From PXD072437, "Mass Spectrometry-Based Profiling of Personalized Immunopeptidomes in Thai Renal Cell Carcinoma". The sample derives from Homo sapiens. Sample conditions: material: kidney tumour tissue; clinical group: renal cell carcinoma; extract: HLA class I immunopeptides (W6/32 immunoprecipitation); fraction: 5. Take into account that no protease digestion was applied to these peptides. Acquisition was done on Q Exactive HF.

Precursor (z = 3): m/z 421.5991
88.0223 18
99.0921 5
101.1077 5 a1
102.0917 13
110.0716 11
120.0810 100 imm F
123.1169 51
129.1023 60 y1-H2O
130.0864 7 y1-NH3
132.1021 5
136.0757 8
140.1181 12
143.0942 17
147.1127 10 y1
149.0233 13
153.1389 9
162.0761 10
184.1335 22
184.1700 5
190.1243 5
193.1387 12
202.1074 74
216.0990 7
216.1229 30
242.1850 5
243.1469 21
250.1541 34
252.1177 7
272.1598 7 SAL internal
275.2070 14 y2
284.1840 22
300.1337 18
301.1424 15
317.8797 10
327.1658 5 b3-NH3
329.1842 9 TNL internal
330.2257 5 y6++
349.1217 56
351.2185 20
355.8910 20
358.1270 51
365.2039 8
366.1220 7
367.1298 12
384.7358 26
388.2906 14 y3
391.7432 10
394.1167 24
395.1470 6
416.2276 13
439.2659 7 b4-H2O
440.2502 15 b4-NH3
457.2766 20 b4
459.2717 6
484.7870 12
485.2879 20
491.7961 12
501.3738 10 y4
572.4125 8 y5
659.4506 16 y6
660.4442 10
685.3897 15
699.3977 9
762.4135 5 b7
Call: KTNLFSALIKK, 0.99
Modifications: none; Explained intensity: 28%; Bonds covered: 7 of 10; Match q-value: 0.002; From protein: Tyrosine-protein kinase ABL1 (ABL1, P00519)